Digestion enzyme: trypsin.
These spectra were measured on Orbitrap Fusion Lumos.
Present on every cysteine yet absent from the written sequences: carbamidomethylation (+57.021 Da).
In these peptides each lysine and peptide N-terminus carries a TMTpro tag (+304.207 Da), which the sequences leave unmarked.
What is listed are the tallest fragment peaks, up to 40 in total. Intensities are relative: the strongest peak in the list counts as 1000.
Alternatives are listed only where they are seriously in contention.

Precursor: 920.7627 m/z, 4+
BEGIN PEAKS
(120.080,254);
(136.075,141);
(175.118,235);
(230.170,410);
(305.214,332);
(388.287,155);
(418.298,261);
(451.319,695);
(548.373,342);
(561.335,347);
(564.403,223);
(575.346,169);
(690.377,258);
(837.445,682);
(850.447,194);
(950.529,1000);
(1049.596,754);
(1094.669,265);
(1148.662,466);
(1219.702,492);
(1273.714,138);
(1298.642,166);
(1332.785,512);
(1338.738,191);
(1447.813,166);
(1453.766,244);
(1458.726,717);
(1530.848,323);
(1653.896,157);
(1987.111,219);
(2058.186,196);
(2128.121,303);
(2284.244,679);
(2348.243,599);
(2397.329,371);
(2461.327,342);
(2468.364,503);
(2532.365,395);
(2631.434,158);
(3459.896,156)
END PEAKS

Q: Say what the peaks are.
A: 950.529 -> y8, 1049.596 -> y9, 837.445 -> y7, 2284.244 -> b12-64, 2348.243 -> b12, 1332.785 -> y12, 2468.364 -> b14-64, 1219.702 -> y11, 1148.662 -> y10, 2532.365 -> b14, 2397.329 -> b13-64, 561.335 -> y5, 2461.327 -> b13, 305.214 -> cleaved tag, 1530.848 -> y14-64, 1094.669 -> b4, 418.298 -> b1, 690.377 -> y6, 120.080 -> immonium F, 1453.766 -> b7, 175.118 -> y1, 1987.111 -> b9, 1338.738 -> b6, 1447.813 -> y13, 2631.434 -> b15

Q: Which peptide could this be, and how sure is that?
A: IKEDEDDKTVM(+15.99)DLAVVLFETATLR [0.99]

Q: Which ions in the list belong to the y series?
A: y1, y5, y6, y7, y8, y9, y10, y11, y12 and y13.

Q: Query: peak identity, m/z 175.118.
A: Ion: y1. m/z: 175.118. Corresponds to the last residue (R), charge 1+.

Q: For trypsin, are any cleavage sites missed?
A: Missed after K2 and K8; count 2.

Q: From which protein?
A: Endoplasmin (Hsp90b1, P08113), residues 701 to 724.